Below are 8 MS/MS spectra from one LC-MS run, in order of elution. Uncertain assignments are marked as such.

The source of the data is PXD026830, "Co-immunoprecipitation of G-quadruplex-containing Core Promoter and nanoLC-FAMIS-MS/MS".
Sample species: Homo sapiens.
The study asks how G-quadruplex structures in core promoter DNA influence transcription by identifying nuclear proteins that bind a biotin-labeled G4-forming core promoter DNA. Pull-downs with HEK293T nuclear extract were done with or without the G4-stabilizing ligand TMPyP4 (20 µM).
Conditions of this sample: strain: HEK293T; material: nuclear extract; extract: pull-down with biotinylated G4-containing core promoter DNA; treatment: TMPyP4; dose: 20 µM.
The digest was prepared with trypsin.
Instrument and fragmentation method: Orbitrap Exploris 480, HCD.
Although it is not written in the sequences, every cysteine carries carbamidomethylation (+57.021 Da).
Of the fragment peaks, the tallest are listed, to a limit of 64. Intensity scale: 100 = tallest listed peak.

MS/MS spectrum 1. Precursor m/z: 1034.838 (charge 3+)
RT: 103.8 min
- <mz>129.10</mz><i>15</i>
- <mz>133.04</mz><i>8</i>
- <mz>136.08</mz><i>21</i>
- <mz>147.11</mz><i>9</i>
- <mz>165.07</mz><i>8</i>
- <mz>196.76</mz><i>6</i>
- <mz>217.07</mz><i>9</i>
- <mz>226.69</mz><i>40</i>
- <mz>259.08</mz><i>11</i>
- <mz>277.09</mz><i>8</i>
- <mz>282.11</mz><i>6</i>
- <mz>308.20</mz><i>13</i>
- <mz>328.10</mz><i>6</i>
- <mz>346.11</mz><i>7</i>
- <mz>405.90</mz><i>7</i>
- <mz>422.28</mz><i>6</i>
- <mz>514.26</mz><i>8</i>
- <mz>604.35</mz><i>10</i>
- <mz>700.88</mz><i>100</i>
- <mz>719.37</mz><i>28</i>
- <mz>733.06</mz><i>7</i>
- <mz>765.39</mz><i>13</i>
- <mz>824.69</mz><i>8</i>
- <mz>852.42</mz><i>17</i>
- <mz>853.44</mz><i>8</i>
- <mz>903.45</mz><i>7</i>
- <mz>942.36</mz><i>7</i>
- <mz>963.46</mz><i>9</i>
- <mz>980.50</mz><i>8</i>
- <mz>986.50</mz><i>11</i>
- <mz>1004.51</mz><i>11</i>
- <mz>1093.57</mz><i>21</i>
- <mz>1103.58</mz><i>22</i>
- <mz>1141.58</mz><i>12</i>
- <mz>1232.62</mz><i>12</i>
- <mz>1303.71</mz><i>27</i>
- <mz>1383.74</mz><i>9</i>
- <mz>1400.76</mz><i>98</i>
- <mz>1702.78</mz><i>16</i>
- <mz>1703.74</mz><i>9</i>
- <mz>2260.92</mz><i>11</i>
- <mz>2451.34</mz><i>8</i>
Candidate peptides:
#1 KYLAGADPSTVEM[Oxidation]CYPPIIQSGGNYNLK (prob. 0.90)
What each peak is:
* 129.10 = y1-H2O
* 133.04 = imm C(cam)
* 136.08 = imm Y
* 147.11 = y1
* 308.20 = internal PPI
* 604.35 = b6
* 700.88 = y13²⁺
* 719.37 = b7
* 765.39 = y7
* 852.42 = y8
* 963.46 = y9-NH3
* 986.50 = b10-H2O
* 1004.51 = b10
* 1093.57 = y10
* 1103.58 = b11
* 1232.62 = b12
* 1303.71 = y12
* 1383.74 = y13-NH3
* 1400.76 = y13

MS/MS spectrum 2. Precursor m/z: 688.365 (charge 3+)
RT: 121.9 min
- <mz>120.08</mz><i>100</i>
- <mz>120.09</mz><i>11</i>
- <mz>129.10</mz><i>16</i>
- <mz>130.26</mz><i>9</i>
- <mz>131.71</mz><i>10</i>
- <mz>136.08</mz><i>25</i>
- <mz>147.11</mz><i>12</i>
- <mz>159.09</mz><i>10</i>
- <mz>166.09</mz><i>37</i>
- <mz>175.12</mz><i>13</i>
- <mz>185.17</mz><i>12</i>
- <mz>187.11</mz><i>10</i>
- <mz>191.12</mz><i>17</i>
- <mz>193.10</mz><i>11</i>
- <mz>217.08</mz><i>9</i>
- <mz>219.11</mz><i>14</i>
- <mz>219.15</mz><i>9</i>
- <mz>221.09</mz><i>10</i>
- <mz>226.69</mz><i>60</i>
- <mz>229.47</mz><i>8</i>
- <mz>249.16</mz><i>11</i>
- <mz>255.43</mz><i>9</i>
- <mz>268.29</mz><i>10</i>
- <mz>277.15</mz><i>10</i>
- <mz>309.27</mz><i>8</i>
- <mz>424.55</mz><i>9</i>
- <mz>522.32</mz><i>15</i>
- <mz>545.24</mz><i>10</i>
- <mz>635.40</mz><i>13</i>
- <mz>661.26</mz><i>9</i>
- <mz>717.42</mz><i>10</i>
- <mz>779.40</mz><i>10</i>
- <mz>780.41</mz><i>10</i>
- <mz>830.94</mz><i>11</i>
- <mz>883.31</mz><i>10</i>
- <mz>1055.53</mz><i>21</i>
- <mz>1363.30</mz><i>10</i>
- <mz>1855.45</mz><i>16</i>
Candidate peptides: unassigned

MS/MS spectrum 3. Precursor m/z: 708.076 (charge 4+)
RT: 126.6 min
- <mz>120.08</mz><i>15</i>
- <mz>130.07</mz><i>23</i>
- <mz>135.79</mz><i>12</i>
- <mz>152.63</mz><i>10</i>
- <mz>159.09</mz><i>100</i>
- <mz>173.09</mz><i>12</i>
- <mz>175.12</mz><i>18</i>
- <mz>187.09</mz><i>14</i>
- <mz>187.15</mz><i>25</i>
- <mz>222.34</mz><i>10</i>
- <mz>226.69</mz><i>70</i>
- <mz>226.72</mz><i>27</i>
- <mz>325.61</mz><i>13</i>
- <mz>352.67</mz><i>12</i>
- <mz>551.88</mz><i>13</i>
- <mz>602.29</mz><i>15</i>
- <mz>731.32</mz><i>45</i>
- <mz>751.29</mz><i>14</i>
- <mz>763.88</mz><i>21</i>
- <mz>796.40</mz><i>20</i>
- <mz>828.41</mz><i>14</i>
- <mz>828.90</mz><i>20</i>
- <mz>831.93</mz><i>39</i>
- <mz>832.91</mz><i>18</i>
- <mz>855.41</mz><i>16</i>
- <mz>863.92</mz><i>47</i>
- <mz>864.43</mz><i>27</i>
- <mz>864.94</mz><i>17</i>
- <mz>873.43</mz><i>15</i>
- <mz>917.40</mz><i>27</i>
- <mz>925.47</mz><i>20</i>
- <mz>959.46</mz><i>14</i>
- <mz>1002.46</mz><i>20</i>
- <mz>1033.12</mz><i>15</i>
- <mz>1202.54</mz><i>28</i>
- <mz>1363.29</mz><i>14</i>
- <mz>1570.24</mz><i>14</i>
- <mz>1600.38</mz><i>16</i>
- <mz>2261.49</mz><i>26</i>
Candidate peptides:
#1 CRVDAEWWAETLRPYQSPFM[Oxidation]DR (prob. 0.90)
What each peak is:
* 120.08 = imm F
* 159.09 = imm W
* 175.12 = y1
* 731.32 = b6
* 763.88 = y12²⁺
* 796.40 = y13-CH4SO²⁺
* 828.41 = y13²⁺
* 828.90 = y13²⁺+i
* 855.41 = y14-NH3²⁺
* 863.92 = y14²⁺
* 917.40 = b7

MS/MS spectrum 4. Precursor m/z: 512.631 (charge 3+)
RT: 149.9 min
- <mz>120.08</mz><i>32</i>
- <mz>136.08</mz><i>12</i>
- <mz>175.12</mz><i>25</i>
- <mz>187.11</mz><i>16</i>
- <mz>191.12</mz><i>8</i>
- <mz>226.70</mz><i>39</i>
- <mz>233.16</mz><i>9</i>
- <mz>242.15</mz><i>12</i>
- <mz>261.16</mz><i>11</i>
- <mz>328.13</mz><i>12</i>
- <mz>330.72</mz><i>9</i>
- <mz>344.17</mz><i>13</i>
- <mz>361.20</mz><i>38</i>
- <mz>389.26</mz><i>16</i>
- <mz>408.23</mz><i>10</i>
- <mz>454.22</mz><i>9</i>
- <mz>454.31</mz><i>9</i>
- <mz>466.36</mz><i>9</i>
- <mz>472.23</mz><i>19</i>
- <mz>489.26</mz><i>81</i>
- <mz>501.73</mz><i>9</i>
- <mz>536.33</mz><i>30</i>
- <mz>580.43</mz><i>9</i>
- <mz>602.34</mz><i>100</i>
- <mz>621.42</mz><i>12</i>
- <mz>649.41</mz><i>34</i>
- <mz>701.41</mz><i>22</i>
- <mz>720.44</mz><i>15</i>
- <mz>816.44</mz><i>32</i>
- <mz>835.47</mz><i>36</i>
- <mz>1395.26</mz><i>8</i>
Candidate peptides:
#1 KFLFLADVLQWR (prob. 0.99)
What each peak is:
* 120.08 = imm F
* 175.12 = y1
* 233.16 = internal FL-CO
* 242.15 = internal LQ
* 261.16 = internal FL
* 344.17 = y2-NH3
* 361.20 = y2
* 389.26 = b3
* 408.23 = internal FLF
* 472.23 = y3-NH3
* 489.26 = y3
* 536.33 = b4
* 602.34 = y4
* 621.42 = a5
* 649.41 = b5
* 701.41 = y5
* 720.44 = b6
* 816.44 = y6
* 835.47 = b7

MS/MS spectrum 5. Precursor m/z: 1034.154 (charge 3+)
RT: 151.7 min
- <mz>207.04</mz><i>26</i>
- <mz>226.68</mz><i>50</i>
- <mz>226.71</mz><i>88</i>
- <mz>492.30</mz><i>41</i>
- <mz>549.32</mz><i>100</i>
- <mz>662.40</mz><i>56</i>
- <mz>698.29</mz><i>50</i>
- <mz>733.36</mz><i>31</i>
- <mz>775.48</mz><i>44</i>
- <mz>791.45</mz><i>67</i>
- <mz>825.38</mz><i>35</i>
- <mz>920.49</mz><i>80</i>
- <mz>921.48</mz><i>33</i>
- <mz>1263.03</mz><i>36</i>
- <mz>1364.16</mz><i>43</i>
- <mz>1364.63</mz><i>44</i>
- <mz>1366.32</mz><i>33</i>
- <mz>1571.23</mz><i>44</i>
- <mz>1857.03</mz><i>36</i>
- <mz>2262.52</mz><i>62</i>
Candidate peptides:
#1 KLIYGTVTEDNEEEDDDTLEELGGLFR (prob. 0.60)
#2 other (prob. 0.40)
What each peak is:
* 492.30 = y4
* 549.32 = y5
* 662.40 = y6
* 775.48 = b7
* 791.45 = y7
* 920.49 = y8

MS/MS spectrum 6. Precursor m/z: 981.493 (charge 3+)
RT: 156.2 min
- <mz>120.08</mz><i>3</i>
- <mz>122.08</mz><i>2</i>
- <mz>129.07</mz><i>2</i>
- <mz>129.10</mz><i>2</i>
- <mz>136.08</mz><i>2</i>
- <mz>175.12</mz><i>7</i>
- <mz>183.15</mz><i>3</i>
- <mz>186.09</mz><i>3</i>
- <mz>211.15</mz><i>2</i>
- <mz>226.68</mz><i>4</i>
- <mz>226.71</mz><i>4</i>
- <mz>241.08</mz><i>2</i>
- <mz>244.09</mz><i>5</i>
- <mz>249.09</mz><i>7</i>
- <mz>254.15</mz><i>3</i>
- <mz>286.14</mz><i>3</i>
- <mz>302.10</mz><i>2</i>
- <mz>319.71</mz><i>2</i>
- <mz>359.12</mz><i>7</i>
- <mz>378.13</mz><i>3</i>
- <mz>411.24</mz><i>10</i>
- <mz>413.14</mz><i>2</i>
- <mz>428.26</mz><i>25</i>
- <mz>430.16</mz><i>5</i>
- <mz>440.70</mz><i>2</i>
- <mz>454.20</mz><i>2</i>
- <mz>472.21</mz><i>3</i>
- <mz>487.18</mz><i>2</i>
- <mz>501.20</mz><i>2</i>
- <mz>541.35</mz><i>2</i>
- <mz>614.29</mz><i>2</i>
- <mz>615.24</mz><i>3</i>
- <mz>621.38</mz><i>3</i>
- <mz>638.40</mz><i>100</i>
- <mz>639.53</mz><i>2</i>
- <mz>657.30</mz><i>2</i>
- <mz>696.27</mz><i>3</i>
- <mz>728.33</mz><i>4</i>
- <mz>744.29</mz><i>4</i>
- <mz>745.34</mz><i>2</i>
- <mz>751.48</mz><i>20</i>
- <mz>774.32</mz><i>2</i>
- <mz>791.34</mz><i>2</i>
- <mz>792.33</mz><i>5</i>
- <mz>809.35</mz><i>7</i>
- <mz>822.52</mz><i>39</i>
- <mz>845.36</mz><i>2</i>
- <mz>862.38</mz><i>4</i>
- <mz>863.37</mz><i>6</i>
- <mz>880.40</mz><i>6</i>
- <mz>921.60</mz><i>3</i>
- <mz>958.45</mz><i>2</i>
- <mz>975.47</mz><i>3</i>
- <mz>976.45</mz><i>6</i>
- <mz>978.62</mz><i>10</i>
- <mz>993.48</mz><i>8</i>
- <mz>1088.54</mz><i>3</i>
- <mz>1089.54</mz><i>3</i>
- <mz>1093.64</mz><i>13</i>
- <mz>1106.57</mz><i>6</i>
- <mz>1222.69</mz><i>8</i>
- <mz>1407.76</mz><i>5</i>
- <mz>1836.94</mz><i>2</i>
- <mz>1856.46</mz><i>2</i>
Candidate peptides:
#1 M[Oxidation]TEFGNLALIDQDAGQEDGVAIPLPGVR (prob. 0.99)
What each peak is:
* 120.08 = imm F
* 129.07 = internal AG
* 175.12 = y1
* 183.15 = internal IP-CO
* 186.09 = internal GQ
* 211.15 = internal IP
* 244.09 = internal DQ
* 249.09 = b2
* 254.15 = internal PGV
* 302.10 = internal EDG
* 319.71 = y6²⁺
* 359.12 = internal DQD
* 378.13 = b3
* 411.24 = y4-NH3
* 428.26 = y4
* 430.16 = internal DQDA
* 472.21 = internal IDQD
* 541.35 = y5
* 621.38 = y6-NH3
* 638.40 = y6
* 696.27 = b6
* 751.48 = y7
* 791.34 = b7-H2O
* 792.33 = b7-NH3
* 809.35 = b7
* 822.52 = y8
* 862.38 = b8-H2O
* 863.37 = b8-NH3
* 880.40 = b8
* 921.60 = y9
* 975.47 = b9-H2O
* 976.45 = b9-NH3
* 978.62 = y10
* 993.48 = b9
* 1088.54 = b10-H2O
* 1089.54 = b10-NH3
* 1093.64 = y11
* 1106.57 = b10
* 1222.69 = y12
* 1407.76 = y14
* 1836.94 = y18

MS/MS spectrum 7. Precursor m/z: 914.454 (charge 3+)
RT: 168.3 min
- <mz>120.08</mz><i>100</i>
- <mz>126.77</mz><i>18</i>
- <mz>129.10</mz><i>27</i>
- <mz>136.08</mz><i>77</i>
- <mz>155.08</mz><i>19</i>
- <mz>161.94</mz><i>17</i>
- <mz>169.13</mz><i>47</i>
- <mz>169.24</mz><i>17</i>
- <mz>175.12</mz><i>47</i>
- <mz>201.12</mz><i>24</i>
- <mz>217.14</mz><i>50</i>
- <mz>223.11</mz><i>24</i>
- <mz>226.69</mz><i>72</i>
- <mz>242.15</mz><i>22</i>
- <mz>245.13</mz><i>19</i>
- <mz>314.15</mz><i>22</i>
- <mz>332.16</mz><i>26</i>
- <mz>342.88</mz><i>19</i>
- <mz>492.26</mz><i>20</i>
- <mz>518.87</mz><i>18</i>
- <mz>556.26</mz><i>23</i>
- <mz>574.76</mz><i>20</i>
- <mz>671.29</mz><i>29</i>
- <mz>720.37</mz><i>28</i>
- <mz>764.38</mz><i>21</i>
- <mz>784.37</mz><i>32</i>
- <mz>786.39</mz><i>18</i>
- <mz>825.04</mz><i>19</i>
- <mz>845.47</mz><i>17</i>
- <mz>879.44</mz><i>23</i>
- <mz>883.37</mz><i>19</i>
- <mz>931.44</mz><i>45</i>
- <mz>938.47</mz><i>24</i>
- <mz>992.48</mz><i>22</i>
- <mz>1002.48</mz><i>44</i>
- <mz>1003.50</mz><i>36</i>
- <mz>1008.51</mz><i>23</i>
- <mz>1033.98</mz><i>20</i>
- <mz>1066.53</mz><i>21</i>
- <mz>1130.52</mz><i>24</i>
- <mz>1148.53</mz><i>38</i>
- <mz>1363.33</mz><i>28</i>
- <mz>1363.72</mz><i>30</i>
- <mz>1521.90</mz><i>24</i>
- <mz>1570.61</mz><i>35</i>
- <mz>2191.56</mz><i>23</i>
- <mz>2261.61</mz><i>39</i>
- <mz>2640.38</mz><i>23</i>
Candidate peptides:
#1 IMSLVDPNHSGLVTFQAFIDFM[Oxidation]SR (prob. 0.90)
What each peak is:
* 120.08 = imm F
* 175.12 = y1
* 217.14 = a2
* 245.13 = b2
* 314.15 = b3-H2O
* 332.16 = b3
* 556.26 = y4
* 671.29 = y5
* 720.37 = y6-CH4SO
* 784.37 = y6
* 931.44 = y7
* 1002.48 = y8
* 1066.53 = y9-CH4SO
* 1130.52 = y9
* 1363.72 = b13

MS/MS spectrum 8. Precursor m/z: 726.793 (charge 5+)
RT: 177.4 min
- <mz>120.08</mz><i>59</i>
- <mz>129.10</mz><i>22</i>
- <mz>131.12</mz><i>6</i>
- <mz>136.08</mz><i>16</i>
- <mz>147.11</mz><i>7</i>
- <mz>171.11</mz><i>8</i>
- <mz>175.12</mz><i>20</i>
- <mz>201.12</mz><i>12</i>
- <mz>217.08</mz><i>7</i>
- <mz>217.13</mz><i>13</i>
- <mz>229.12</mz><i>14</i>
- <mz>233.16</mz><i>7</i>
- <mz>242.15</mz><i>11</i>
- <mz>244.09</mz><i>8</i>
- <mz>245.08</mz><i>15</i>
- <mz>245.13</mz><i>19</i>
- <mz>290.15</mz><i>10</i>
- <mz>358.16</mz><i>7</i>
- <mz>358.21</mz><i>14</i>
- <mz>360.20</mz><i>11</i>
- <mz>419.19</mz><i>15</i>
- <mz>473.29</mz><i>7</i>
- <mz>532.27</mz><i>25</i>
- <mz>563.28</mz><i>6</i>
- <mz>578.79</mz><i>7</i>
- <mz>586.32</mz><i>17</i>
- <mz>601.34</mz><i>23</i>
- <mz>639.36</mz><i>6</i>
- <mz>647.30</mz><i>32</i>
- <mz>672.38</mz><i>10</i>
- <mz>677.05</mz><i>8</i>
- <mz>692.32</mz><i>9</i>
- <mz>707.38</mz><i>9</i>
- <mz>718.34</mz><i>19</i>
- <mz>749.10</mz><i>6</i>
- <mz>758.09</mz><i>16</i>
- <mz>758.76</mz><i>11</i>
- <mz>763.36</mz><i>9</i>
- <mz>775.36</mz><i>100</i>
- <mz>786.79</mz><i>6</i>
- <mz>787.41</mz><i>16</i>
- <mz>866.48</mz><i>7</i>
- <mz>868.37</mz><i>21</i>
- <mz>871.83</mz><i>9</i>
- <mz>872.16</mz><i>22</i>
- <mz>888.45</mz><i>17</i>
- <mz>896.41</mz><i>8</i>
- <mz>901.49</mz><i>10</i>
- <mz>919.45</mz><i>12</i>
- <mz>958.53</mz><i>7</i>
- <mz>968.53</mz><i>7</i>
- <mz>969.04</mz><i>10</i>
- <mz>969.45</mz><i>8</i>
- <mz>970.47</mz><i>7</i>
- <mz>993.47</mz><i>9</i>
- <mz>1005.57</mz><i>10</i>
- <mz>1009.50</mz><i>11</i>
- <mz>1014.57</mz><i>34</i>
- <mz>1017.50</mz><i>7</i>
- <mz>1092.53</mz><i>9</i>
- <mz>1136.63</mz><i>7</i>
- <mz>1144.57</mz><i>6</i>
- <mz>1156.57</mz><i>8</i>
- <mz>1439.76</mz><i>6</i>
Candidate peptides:
#1 ETVQHSDVLFLAVKPHIIPFILDEIGADIEDR (prob. 0.98)
What each peak is:
* 120.08 = imm F
* 171.11 = internal AV
* 175.12 = y1
* 201.12 = internal TV
* 217.08 = internal DE-CO
* 217.13 = internal PF-CO
* 229.12 = internal LD
* 242.15 = internal IGA
* 244.09 = internal GAD
* 245.08 = internal DE
* 245.13 = internal PF
* 290.15 = y2
* 358.16 = internal LDE
* 358.21 = internal IPF
* 419.19 = y3
* 532.27 = y4
* 578.79 = b10²⁺
* 586.32 = internal PFILD
* 647.30 = y5
* 718.34 = y6
* 758.09 = b20³⁺
* 775.36 = y7
* 871.83 = b23³⁺
* 872.16 = b23³⁺+i
* 888.45 = y8
* 896.41 = b8
* 901.49 = b16²⁺
* 1005.57 = b18-H2O²⁺
* 1009.50 = b9
* 1014.57 = b18²⁺
* 1017.50 = y9
* 1136.63 = b20²⁺
* 1156.57 = b10
* 1439.76 = b13